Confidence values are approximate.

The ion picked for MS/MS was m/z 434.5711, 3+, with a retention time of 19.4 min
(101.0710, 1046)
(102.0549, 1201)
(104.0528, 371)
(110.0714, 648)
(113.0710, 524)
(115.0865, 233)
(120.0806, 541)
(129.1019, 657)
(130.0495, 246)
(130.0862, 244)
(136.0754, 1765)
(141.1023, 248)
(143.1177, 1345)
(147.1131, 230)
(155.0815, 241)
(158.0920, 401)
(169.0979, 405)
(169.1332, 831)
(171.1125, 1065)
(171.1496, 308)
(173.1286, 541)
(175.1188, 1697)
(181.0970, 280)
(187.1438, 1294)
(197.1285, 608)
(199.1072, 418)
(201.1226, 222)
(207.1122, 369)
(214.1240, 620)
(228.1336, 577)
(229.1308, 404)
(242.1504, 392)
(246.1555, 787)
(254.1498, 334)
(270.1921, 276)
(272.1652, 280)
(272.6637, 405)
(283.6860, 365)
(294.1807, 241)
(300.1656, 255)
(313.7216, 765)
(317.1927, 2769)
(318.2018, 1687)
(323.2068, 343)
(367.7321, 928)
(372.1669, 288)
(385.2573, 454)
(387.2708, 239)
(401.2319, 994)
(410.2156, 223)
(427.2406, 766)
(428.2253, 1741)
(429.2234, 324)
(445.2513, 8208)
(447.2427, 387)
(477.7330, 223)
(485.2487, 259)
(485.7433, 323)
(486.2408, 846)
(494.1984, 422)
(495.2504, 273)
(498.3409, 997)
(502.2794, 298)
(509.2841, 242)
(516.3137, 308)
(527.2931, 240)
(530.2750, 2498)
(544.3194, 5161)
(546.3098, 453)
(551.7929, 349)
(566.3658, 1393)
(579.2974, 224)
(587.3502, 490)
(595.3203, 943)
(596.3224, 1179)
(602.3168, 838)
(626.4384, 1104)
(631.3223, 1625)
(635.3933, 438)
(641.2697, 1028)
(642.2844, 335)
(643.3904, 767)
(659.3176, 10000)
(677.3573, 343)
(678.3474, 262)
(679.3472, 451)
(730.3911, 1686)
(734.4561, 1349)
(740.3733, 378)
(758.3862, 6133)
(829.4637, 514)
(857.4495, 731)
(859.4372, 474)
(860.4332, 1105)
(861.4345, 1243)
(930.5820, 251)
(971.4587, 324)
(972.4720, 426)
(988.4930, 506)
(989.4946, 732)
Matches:
* RIMEEVVQAAR 99%
PTMs: none
Molecular formula: C54H96N18O17S
Calculated mass: 1300.6922 Da
Precursor error: -0.5 ppm
Share of listed intensity explained: 56%
Bonds covered: 9 of 10
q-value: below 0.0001
Organism: Akkermansia muciniphila
Neutral mass: 1300.691 Da
Identified fragments:
ion	m/z
immonium Q	101.0710
immonium E	102.0549
immonium M	104.0528
y1-17	158.0920
y1	175.1188
b3(2+)	201.1226
internal VQ	228.1336
y2-17	229.1308
y2	246.1555
b2	270.1921
y5(2+)	272.6637
y3-17	300.1656
y3	317.1927
b3	401.2319
y4-18	427.2406
y4-17	428.2253
y4	445.2513
a4	502.2794
y5-17	527.2931
b4	530.2750
y5	544.3194
a5	631.3223
b5-17	642.2844
y6	643.3904
b5	659.3176
a6	730.3911
b6-18	740.3733
b6	758.3862
a7	829.4637
b7	857.4495

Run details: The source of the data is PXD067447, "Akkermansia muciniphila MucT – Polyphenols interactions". The material is from Akkermansia muciniphila ATCC BAA-835. The sample: strain: MucT (ATCC BAA-835); material: cells; medium: basal medium; treatment: vehicle control; time: 12 h. Proteolysis was carried out with trypsin. Instrument: Orbitrap Exploris 480 (fragmentation by HCD).